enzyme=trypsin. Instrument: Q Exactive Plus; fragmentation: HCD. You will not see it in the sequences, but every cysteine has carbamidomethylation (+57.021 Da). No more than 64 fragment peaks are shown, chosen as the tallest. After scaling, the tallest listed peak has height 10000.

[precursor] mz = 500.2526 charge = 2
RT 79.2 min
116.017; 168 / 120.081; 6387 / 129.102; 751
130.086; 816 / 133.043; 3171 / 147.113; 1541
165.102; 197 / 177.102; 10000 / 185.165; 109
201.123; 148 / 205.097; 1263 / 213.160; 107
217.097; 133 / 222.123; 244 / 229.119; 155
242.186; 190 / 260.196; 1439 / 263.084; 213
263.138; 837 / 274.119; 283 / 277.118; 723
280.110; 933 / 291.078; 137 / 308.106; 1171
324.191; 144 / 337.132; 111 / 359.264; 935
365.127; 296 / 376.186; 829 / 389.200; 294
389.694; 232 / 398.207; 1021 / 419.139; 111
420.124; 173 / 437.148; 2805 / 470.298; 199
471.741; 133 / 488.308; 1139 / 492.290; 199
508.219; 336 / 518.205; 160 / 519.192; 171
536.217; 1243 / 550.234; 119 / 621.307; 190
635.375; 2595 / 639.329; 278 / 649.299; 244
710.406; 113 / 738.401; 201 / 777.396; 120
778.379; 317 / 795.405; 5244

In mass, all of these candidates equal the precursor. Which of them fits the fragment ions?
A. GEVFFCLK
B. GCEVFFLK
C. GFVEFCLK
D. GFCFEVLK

Choose D, GFCFEVLK.

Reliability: 0.99
Peak assignments:
y1 147.113
y2 260.196
y3 359.264
y4 488.308
y5 635.375
y6 795.405
y6^2 398.207
y7^2 471.741
b2 205.097
b3 365.127
y1-18 129.102
y1-17 130.086
y2-18 242.186
y4-18 470.298
y6-18 777.396
y6-17 778.379
y6-18^2 389.200
y6-17^2 389.694
a2 177.102
a3 337.132
internal-VL-28 185.165
internal-EV-28 201.123
internal-VL 213.160
internal-EV 229.119
internal-FE 277.118
internal-FC-28 280.110
internal-FC 308.106
internal-FEV 376.186
internal-CFE-18 419.139
internal-CFE 437.148
internal-CFEV 536.217
F immonium 120.081
C(cam) immonium 133.043